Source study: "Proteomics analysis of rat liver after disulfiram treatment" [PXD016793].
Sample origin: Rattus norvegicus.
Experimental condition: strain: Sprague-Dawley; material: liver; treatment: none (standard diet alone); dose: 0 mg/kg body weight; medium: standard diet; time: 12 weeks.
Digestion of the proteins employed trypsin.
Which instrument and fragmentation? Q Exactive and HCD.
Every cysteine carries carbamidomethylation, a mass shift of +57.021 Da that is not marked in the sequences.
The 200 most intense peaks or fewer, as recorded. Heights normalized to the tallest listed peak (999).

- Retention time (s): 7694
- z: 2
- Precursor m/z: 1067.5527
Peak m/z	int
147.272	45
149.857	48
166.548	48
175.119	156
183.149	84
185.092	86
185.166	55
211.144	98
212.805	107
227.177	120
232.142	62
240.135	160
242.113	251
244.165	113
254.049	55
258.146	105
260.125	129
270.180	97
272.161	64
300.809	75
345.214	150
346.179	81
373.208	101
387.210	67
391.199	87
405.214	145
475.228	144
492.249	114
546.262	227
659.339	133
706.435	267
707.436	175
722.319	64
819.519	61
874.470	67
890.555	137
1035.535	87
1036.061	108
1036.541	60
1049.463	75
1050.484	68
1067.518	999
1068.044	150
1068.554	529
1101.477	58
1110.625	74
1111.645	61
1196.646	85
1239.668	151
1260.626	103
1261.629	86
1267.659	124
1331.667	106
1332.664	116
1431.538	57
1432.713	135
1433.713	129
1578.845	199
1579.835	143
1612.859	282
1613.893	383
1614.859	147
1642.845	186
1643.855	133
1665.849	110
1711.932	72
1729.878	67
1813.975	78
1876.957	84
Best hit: EKFSPLTANLM[+15.9949]NLLAENGR 0.99
Elemental formula: C92H152N26O30S
Calculated mass: 2133.0888 Da
Explained intensity: 28%
Cleavages seen: 12 of 18
Precursor neutral mass: 2133.091 Da
Stretches of unproven order: E1-K2, P5-L6, N9-L13
Ion assignments: y1 at 175.119; y2 at 232.142; b2-H2O at 240.135; b2 at 258.146; y3 at 346.179; b3-H2O at 387.210; b3 at 405.214; y4 at 475.228; b4 at 492.249; y5 at 546.262; y6 at 659.339; b8 at 874.470; y11 at 1260.626; y11 isotope at 1261.629; y12 at 1331.667; y12 isotope at 1332.664; y13 at 1432.713; y13 isotope at 1433.713; y15 at 1642.845; y15 isotope at 1643.855; y16 at 1729.878; y17 at 1876.957